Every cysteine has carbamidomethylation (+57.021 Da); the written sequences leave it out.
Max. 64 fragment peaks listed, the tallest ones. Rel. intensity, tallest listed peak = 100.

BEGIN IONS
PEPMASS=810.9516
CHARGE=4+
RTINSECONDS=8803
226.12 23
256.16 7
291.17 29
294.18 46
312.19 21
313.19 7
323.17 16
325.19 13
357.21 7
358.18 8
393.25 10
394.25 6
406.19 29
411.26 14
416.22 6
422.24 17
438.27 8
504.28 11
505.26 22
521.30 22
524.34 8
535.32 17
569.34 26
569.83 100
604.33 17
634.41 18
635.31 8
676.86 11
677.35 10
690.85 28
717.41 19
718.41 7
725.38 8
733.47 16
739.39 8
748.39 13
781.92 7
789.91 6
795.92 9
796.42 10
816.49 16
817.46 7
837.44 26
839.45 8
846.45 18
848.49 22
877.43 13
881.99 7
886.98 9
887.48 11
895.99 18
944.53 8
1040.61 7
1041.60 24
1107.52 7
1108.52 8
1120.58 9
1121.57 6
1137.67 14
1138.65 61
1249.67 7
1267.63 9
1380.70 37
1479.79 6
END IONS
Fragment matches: 226.12 QP internal, 291.17 y3, 294.18 PIT-H2O internal, 312.19 PIT internal, 313.19 IAQ internal, 323.17 QPP internal, 325.19 PQV internal, 357.21 b3, 406.19 y4, 422.24 PPQV internal, 438.27 PQVI internal, 504.28 KDFI internal, 505.26 y5, 521.30 y10++, 524.34 PITVI internal, 535.32 PPQVI internal, 569.83 y11++, 604.33 y6, 635.31 b5, 690.85 b11++, 717.41 y7, 739.39 b12++, 748.39 b6, 795.92 b13++, 796.42 b13++ M+1, 816.49 y8, 817.46 y16-NH3++, 837.44 b14-H2O++, 846.45 b14++, 877.43 b7, 886.98 b15-H2O++, 887.48 b15-NH3++, 895.99 b15++, 1041.60 y10, 1138.65 y11, 1249.67 y12-NH3, 1267.63 b10, 1380.70 b11
Best hit: KLDYDIEKDFIPITVIAQPPQVIVVN(deam)SGK 99%
Mods: deamidation on N26; Calculated mass: 3239.7693 Da; Cleavages seen: 18 of 28; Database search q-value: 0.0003; Protein: Extra-cytoplasmic Solute Receptor (bug, Q1LJK7); Residues: 118-146; Protein's organism: Cupriavidus metallidurans; Order not fixed by the main ion series: K1-D3, Y4-D5, K8-F10, I16-Q18, P20-Q21, S27-K29

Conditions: Biological source: Cupriavidus metallidurans CH34. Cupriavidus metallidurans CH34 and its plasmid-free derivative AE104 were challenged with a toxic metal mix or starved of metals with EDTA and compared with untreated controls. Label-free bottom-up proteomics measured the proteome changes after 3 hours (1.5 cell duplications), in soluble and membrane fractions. Sample conditions: medium: Tris-buffered mineral salt medium with sodium gluconate. The peptides result from digestion with trypsin. Instrument: Orbitrap Exploris 480 (fragmentation by HCD).